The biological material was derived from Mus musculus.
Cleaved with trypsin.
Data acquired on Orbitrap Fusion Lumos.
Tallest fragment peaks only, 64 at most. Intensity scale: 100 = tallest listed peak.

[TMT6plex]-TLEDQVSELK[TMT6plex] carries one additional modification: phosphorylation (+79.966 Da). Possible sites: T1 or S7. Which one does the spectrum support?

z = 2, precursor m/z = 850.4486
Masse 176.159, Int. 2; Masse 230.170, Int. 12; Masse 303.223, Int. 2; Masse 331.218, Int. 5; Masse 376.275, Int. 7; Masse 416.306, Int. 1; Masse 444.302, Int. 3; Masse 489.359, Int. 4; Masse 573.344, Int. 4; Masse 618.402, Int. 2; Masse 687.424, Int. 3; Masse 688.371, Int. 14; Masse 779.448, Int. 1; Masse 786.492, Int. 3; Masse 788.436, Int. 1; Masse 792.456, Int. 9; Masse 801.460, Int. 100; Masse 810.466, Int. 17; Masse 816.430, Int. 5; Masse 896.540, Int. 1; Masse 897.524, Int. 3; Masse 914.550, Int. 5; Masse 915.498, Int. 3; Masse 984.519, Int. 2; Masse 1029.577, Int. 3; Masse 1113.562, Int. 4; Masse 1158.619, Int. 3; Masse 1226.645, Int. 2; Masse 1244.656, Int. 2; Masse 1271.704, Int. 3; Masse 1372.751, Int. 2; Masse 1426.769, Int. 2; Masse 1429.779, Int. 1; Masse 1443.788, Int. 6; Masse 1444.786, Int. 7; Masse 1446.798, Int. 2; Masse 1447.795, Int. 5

S7 fits b1 at 331.218, b4 at 688.371 and b5 at 816.430; the alternative, T1, fails to. Position of the modification: S7. Written out: [TMT6plex]-TLEDQVS[Phospho]ELK[TMT6plex].

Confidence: 0.99
Marked peaks: 376.275 -> y1; 489.359 -> y2; 618.402 -> y3; 331.218 -> b1; 444.302 -> b2; 573.344 -> b3; 688.371 -> b4; 816.430 -> b5; 915.498 -> b6; 687.424 -> y4-H3PO4; 786.492 -> y5-H3PO4; 914.550 -> y6-H3PO4; 1029.577 -> y7-H3PO4; 1158.619 -> y8-H3PO4; 1271.704 -> y9-H3PO4; 984.519 -> b7-H3PO4; 1113.562 -> b8-H3PO4; 1226.645 -> b9-H3PO4; 303.223 -> a1; 416.306 -> a2; 788.436 -> a5; 801.460 -> prec-H3PO4 2+; 230.170 -> intact tag